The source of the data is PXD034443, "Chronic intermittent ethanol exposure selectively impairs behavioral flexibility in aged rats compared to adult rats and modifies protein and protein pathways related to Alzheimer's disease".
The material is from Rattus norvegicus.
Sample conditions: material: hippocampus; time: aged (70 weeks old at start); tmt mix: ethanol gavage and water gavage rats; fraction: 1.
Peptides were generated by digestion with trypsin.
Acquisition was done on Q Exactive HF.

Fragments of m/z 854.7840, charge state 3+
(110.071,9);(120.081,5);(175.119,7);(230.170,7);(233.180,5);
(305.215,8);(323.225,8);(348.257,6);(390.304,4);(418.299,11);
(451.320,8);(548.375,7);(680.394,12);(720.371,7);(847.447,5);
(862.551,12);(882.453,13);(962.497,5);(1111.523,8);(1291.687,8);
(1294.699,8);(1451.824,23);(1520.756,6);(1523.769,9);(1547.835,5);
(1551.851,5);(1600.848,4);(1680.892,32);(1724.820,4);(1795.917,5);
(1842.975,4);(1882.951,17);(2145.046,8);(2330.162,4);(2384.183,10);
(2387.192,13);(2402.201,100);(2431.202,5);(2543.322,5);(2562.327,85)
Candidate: (tmtpro)-LFDSN(deam)NDGK(tmtpro)LELTEMAR (near certain)
Monoisotopic mass: 2561.3292 Da
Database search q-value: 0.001
Protein's organism: Rattus norvegicus
Residues the ladder does not order: F2-D3, N6-D7, G8-K9, L10-E11, L12-A16
Explained peaks: 175.12: y1; 720.37: y6; 962.50: y8; 1451.82: y10; 1680.89: y12; 1795.92: y13; 1882.95: y14; 2145.05: y16; 418.30: b1; 680.39: b3; 882.45: b5; 1111.52: b7; 1600.85: b9; 1842.98: b11; 390.30: a1; 2562.33: precursor; 120.08: F immonium; 305.22: cleaved tag